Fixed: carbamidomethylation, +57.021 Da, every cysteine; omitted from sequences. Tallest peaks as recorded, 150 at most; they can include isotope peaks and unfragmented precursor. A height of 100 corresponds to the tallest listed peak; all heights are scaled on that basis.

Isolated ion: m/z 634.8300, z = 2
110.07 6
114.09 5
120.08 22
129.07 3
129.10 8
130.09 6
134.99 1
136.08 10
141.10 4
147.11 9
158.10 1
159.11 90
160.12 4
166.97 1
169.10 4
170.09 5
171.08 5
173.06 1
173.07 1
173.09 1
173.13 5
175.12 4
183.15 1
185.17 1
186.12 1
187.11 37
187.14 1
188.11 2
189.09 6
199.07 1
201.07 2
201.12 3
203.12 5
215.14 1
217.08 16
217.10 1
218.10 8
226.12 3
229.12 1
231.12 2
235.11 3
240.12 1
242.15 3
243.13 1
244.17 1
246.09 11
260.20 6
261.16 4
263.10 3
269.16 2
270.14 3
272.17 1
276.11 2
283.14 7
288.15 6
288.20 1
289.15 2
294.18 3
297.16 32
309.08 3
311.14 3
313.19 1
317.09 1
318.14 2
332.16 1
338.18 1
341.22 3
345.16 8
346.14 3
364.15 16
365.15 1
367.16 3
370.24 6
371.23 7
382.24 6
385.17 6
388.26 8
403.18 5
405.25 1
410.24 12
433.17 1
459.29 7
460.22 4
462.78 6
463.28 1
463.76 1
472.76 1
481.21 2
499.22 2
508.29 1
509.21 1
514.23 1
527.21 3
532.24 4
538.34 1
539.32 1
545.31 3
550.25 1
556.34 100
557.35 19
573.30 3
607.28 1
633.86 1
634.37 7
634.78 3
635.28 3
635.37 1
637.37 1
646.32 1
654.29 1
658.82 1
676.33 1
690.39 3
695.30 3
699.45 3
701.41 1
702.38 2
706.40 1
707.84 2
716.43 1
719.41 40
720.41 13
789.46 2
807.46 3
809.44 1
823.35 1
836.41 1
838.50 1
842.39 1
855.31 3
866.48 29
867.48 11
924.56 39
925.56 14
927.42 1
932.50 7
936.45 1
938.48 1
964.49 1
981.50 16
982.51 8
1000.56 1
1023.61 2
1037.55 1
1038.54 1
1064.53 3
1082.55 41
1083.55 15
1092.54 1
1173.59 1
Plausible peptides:
#1 SVTDFYPAQIK: secure
Modified residues: none
Bond coverage: 9 of 10
Neutral mass: 1267.645 Da
Ions assigned:
556.34  y5
159.11  a2
1082.55  y9
719.41  y6
187.11  b2
297.16  int. PAQ
866.48  y7
120.08  Imm-F
557.35  y5 isotope
981.50  y8
364.15  int. TDF
217.08  int. TD
1083.55  y9 isotope
720.41  y6 isotope
410.24  int. PAQI
867.48  y7 isotope
136.08  Imm-Y
147.11  y1
129.10  y1-H2O
388.26  y3
982.51  y8 isotope
283.14  int. FY-CO
371.23  y3-NH3
459.29  y4
288.15  b3
130.09  y1-NH3
370.24  y3-H2O
260.20  y2
385.17  b4-H2O
189.09  int. TD-CO
173.13  int. VT-CO
403.18  b4
160.12  a2 isotope
532.24  b5-H2O
460.22  int. YPAQ
169.10  b2-H2O
695.30  b6-H2O
311.14  int. FY
201.12  int. VT
346.14  int. TDF-H2O
1064.53  y9-H2O
242.15  int. QI
270.14  b3-H2O
527.21  int. TDFY
235.11  int. DF-CO
263.10  int. DF
702.38  y6-NH3
289.15  b3 isotope
188.11  b2 isotope
313.19  int. AQI
539.32  y5-NH3
365.15  int. TDF isotope
332.16  int. YPA
199.07  int. TD-H2O
550.25  b5

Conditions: The material is from Homo sapiens. Tandem mass spectra were obtained by HCD.